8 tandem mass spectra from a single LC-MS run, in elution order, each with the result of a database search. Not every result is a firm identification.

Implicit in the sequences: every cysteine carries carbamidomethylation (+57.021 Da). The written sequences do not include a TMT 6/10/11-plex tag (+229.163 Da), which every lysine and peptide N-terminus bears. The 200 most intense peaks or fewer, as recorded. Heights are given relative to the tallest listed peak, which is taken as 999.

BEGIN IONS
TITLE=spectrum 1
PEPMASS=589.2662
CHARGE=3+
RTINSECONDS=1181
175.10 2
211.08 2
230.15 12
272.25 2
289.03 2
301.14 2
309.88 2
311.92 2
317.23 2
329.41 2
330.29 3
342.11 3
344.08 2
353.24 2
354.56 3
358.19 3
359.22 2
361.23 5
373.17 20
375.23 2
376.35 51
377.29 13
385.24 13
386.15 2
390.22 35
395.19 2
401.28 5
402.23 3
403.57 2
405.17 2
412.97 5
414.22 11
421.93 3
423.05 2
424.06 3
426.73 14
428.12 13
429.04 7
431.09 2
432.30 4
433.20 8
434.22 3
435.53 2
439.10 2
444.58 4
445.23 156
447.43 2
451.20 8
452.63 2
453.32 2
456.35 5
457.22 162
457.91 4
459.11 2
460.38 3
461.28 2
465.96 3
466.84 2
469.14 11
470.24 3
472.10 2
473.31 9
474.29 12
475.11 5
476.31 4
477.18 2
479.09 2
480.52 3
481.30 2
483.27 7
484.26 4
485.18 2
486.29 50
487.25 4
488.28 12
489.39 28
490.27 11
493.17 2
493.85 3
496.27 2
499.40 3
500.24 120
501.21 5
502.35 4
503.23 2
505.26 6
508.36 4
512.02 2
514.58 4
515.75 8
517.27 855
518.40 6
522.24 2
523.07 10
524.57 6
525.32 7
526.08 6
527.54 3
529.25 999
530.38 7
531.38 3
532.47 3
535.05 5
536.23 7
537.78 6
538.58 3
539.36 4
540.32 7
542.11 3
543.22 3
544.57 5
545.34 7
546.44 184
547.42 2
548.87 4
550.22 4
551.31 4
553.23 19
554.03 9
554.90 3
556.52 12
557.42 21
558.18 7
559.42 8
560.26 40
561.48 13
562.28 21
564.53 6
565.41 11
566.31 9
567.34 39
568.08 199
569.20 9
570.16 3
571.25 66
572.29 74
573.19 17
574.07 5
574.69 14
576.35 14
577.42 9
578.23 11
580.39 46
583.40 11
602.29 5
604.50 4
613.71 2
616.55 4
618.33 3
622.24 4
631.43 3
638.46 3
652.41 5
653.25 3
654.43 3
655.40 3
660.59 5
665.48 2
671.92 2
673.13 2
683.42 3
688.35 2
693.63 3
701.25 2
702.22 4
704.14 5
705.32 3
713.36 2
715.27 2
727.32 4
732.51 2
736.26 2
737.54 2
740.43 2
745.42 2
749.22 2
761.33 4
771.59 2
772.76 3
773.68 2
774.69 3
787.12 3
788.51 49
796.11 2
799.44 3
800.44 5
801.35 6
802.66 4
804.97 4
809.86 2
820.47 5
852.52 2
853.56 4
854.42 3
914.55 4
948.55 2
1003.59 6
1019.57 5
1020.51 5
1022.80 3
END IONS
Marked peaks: none
Peptide matches: no confident match
Neutral mass: 1764.777 Da

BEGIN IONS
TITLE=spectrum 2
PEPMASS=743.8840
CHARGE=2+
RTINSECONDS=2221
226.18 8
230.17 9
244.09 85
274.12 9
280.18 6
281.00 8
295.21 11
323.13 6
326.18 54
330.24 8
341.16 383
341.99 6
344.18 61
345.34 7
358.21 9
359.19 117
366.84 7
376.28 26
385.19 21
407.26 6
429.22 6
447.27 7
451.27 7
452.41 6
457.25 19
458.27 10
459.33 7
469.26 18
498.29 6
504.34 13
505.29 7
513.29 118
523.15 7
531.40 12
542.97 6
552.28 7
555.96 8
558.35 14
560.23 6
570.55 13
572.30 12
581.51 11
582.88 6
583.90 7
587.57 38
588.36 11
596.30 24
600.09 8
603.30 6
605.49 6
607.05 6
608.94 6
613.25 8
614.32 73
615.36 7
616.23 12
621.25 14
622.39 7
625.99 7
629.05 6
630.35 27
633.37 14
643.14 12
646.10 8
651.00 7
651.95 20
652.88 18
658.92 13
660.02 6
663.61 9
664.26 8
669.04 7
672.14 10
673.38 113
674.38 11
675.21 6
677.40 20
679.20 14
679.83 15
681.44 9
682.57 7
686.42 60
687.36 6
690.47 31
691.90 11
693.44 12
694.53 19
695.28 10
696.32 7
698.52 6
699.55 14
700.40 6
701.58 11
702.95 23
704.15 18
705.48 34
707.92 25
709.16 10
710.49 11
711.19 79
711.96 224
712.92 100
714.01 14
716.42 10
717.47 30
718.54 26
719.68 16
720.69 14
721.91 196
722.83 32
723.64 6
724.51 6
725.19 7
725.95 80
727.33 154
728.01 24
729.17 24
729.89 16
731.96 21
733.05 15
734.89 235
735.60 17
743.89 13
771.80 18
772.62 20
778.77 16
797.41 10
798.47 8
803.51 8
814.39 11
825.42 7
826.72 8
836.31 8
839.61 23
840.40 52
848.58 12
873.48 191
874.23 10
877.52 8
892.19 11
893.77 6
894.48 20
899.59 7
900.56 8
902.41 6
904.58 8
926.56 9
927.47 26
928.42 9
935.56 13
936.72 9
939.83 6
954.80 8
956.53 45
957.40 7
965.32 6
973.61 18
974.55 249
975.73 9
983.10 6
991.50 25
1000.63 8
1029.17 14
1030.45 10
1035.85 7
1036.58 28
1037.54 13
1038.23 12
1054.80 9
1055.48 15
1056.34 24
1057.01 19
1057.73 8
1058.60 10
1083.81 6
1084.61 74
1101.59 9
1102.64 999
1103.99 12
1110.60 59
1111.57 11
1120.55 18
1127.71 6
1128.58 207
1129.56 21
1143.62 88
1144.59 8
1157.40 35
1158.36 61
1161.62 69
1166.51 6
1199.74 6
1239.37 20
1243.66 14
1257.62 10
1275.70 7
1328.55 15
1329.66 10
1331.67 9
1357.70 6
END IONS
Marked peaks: none
Peptide matches: unidentified
Neutral mass: 1485.753 Da

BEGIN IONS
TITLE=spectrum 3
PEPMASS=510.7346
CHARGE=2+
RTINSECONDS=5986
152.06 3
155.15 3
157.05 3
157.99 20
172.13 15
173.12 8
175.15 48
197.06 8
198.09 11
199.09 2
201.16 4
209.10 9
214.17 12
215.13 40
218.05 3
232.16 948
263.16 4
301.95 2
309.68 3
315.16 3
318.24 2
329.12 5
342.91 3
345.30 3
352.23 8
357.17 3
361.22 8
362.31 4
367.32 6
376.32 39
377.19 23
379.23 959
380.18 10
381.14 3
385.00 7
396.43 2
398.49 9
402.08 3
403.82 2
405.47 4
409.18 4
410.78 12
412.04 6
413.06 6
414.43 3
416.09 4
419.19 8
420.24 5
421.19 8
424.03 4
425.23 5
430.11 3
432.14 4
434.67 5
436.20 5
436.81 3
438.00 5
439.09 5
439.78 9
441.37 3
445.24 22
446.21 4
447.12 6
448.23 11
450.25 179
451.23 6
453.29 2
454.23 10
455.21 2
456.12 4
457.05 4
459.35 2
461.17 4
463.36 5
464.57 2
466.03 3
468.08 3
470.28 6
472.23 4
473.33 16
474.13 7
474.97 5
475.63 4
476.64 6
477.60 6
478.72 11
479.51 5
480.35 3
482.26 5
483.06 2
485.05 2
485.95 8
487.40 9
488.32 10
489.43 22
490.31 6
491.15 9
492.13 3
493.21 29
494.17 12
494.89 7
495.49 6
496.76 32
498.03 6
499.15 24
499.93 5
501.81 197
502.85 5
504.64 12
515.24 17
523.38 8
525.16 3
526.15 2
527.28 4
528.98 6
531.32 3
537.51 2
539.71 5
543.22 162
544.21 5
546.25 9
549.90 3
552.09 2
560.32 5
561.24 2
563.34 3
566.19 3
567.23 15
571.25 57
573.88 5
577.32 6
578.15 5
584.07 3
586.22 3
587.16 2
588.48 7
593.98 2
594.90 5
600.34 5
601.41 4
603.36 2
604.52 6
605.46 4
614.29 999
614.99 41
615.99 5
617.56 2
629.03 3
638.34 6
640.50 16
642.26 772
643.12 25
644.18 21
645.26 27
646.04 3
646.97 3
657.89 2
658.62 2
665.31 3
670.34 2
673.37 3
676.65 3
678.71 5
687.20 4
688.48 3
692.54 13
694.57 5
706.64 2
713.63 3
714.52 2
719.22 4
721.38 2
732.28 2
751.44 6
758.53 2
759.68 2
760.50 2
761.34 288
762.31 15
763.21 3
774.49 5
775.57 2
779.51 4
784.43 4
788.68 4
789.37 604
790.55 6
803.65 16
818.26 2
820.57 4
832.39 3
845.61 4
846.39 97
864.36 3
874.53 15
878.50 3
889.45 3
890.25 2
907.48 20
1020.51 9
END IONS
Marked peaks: none
Peptide matches: unassigned
Neutral mass: 1019.455 Da

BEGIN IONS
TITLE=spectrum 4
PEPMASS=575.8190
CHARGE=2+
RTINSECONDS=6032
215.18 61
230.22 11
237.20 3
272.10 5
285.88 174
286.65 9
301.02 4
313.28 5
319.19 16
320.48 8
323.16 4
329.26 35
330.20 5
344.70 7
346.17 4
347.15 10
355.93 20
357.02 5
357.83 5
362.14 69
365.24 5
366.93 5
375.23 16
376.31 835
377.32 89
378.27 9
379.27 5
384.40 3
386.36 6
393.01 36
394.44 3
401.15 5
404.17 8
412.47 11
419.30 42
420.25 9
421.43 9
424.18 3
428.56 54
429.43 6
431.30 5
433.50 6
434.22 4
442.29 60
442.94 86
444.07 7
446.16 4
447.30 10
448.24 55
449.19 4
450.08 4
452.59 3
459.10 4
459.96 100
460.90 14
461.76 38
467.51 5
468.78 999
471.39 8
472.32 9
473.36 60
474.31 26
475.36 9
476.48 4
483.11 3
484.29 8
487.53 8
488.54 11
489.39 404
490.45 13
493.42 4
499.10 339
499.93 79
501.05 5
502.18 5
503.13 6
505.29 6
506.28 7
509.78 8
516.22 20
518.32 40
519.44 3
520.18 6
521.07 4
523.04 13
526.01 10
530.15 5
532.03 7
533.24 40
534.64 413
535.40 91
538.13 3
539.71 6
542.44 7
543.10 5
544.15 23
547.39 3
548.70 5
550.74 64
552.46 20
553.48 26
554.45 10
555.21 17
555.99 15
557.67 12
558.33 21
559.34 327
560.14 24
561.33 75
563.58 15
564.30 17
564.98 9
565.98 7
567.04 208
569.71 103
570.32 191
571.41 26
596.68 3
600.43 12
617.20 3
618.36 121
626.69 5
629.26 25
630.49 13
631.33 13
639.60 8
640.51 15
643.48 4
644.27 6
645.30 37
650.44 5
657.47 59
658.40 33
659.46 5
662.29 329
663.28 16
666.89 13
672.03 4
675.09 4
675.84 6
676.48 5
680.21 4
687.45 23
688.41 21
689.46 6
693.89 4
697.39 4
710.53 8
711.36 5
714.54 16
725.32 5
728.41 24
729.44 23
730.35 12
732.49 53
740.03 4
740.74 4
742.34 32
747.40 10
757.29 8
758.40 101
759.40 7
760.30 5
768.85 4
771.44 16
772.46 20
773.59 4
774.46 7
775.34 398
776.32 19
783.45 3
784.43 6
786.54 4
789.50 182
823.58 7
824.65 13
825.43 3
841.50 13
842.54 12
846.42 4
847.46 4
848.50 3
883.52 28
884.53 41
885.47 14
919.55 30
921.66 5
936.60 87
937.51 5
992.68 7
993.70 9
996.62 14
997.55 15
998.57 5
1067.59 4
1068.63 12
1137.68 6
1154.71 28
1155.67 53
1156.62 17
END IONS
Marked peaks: none
Peptide matches: unassigned
Neutral mass: 1149.623 Da

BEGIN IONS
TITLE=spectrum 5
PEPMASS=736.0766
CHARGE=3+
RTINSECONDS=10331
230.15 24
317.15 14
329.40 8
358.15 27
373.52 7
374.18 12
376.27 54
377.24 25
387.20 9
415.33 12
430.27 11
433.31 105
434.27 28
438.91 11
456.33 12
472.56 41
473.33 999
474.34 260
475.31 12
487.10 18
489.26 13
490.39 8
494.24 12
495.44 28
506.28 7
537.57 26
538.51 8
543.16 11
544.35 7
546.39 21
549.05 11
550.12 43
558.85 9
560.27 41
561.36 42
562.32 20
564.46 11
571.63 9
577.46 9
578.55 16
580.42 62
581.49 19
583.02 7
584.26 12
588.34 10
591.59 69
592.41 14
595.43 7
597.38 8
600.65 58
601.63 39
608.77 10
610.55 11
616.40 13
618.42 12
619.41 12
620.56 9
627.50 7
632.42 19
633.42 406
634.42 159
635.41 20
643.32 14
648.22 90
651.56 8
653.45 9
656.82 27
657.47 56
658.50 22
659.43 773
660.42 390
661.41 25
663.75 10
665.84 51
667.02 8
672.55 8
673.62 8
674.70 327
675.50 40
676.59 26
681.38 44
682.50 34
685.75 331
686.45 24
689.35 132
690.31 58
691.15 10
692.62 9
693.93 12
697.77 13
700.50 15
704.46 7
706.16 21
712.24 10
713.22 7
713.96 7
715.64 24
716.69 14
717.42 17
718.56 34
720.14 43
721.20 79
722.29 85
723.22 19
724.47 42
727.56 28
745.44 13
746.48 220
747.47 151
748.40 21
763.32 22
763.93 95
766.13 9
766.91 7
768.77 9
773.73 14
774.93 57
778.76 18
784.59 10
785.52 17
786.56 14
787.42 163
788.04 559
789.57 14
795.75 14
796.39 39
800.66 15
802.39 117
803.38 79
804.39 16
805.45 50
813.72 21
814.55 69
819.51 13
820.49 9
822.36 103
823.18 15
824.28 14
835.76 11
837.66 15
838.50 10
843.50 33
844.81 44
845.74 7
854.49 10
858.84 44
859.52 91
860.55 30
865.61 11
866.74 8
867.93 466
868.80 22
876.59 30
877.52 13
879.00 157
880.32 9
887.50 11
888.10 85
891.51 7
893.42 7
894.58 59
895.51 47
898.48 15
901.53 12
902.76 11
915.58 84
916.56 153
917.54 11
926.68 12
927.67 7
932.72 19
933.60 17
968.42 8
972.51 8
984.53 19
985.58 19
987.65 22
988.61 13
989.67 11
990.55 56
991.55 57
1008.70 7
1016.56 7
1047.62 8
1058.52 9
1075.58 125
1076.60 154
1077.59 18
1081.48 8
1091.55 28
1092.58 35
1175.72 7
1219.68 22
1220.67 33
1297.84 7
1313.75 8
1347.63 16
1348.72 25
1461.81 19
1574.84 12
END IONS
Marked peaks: none
Peptide matches: unknown
Neutral mass: 2205.208 Da

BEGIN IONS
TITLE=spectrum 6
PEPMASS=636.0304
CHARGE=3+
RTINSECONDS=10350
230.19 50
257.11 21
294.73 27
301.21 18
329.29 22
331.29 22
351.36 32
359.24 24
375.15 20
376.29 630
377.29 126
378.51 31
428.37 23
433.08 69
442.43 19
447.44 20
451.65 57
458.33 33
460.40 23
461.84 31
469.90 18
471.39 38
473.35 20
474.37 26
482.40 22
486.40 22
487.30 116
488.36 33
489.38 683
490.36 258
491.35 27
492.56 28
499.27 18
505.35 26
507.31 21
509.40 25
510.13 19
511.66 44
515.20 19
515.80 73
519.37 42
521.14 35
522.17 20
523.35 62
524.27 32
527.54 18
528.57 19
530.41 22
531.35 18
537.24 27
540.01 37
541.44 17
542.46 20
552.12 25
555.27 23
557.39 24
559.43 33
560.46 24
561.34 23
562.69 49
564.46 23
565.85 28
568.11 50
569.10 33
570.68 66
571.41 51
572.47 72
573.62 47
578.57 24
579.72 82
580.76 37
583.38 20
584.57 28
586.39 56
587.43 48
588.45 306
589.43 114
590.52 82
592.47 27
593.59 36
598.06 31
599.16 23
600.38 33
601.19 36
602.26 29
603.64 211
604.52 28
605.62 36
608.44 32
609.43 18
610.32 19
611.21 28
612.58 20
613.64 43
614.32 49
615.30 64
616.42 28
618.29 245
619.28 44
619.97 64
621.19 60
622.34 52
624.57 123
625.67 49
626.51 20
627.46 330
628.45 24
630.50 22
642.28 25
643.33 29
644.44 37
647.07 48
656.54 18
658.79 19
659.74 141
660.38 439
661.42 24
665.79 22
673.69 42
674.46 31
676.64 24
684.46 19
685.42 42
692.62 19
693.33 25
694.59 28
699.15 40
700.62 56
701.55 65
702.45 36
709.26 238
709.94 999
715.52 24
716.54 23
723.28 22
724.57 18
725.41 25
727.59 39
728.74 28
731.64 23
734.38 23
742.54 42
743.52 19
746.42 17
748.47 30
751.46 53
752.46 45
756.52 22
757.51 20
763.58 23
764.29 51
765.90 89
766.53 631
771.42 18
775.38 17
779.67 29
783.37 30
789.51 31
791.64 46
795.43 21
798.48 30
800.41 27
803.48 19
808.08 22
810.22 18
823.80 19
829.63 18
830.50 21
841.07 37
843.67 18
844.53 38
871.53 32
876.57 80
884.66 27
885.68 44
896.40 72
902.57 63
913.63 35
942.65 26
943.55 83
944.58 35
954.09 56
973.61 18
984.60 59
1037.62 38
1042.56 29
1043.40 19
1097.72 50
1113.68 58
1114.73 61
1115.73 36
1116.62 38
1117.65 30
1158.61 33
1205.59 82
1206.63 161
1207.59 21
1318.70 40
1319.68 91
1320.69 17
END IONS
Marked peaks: 709.94 (y9^2), 489.38 (y2-18), 376.29 (y1), 660.38 (y8^2), 490.36 (y2-18 isotope), 377.29 (y1 isotope), 487.30 (b2), 765.90 (b10^2 or y10-18^2), 984.60 (b6), 586.39 (b3), 488.36 (b2 isotope), 871.53 (b5), 507.31 (y2)
Peptide matches: {"QEVERLMQRMK": 0.60}
Neutral mass: 1905.069 Da

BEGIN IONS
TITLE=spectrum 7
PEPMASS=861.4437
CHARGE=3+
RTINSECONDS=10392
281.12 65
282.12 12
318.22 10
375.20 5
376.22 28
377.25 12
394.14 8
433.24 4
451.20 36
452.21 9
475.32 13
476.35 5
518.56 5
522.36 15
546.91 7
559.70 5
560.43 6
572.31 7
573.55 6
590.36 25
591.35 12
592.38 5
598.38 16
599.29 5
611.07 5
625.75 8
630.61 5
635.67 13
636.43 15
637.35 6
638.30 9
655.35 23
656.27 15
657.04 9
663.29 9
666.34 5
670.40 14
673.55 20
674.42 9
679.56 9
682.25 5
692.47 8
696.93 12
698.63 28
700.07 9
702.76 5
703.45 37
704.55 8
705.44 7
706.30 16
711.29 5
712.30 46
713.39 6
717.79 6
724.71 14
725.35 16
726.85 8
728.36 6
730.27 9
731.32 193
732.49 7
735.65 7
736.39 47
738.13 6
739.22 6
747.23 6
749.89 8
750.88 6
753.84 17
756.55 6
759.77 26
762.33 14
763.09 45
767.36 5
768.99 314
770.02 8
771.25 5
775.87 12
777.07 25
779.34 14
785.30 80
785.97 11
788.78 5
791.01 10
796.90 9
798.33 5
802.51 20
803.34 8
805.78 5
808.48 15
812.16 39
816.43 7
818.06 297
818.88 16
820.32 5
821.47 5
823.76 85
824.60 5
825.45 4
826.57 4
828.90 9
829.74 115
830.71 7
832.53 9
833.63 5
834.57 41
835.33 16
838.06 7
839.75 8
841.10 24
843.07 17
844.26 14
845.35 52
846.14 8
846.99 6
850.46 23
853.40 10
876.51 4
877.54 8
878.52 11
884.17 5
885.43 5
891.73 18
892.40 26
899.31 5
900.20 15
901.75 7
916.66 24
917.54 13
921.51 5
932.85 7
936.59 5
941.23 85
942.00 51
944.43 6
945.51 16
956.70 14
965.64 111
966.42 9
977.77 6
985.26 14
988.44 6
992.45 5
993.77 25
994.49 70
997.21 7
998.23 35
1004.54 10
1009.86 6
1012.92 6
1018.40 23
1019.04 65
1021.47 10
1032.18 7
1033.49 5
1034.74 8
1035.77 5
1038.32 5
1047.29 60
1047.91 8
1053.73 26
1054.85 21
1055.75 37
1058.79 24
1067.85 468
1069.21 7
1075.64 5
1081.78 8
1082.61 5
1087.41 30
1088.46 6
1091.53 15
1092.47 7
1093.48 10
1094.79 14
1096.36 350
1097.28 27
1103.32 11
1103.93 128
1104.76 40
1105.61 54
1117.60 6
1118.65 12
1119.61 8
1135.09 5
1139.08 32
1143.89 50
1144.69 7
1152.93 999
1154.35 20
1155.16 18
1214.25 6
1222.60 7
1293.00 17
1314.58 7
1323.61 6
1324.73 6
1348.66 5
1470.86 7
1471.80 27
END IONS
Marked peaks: none
Peptide matches: no reliable match
Neutral mass: 2581.309 Da

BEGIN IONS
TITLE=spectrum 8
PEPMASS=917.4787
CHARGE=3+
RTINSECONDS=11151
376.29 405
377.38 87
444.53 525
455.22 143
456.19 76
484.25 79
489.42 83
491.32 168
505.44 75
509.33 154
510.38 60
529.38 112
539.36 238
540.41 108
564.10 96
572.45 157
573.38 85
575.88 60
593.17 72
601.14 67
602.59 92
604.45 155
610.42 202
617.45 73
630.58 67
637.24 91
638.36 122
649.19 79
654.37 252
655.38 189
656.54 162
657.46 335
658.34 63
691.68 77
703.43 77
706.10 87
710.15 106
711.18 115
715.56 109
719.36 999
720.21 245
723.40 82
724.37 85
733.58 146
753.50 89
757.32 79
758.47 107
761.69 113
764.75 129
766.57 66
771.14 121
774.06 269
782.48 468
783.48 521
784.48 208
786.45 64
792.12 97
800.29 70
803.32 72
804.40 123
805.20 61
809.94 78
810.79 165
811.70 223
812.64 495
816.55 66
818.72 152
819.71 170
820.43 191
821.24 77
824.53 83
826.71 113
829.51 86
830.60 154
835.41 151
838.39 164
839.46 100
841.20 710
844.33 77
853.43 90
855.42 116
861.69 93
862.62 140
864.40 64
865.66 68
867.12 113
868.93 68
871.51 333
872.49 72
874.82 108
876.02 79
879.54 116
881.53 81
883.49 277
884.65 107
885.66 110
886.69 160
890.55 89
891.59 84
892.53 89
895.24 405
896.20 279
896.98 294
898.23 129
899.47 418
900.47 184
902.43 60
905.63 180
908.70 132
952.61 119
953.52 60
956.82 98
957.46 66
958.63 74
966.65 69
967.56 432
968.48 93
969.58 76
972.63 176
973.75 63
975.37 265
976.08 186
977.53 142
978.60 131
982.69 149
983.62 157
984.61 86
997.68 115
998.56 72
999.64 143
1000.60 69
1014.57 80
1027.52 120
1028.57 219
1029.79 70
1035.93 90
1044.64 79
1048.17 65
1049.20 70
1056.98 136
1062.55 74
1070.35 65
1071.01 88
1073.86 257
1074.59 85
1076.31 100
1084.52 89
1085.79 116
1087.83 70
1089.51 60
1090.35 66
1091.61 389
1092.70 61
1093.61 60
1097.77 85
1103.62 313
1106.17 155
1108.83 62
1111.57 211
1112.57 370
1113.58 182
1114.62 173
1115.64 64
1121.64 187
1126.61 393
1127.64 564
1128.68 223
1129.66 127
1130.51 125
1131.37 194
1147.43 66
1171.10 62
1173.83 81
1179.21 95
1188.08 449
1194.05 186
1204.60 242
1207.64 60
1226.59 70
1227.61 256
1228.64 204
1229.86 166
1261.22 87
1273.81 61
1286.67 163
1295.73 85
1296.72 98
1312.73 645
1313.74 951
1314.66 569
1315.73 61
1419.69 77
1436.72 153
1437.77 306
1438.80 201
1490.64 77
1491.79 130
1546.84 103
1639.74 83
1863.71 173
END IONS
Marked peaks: none
Peptide matches: none found
Neutral mass: 2749.414 Da

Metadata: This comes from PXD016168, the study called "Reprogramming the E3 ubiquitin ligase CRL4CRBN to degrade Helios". The sample under study is from Homo sapiens. Sample conditions: run type: fraction series; strain: Jurkat; material: cells; health: T-cell acute lymphoblastic leukemia cell line; time: 4 hours; tmt channels: vehicle (DMSO) x3, ALV1 1 µM, ALV2 1 µM; fraction: 9. Proteolysis was carried out with trypsin. Acquired on Orbitrap Fusion Lumos with CID. Fragment masses are of low resolution, good to about 0.5 m/z.